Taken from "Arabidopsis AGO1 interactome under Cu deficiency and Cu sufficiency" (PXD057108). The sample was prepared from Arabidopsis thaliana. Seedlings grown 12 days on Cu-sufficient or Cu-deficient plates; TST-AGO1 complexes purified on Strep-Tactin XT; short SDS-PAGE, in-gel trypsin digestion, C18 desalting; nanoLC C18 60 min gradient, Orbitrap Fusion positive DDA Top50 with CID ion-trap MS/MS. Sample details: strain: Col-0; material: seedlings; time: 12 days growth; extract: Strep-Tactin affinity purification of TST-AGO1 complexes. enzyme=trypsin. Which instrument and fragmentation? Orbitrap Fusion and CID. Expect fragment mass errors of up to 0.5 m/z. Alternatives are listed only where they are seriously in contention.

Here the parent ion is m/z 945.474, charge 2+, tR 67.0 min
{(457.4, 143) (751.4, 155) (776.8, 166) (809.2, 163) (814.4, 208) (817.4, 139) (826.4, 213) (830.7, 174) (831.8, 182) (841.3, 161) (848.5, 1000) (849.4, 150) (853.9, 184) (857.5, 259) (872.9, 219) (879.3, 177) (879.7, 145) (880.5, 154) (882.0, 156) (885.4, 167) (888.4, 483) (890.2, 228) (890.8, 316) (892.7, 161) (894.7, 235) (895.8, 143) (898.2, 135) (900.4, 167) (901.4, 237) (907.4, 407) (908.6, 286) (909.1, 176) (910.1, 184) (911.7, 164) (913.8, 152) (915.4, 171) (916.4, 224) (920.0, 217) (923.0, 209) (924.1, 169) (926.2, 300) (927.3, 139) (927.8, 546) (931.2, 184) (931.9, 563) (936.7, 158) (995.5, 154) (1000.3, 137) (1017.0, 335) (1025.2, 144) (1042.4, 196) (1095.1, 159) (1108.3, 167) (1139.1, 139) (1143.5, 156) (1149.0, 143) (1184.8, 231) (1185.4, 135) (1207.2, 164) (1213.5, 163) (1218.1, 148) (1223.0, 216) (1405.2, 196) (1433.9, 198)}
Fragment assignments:
457.4 → y4
751.4 → y6 +FF
848.5 → y7 +P
1042.4 → b10
1433.9 → b13 +PFF
936.7 → precursor-H2O++
849.4 → y7 13C
Best candidate: GVLDVGNNC[Carbamidomethyl]IPFFPGQR
Conf.: possible, 60%
Alternative assignments: another sequence or form (possible, 40%)
Neutral mass: 1888.933 Da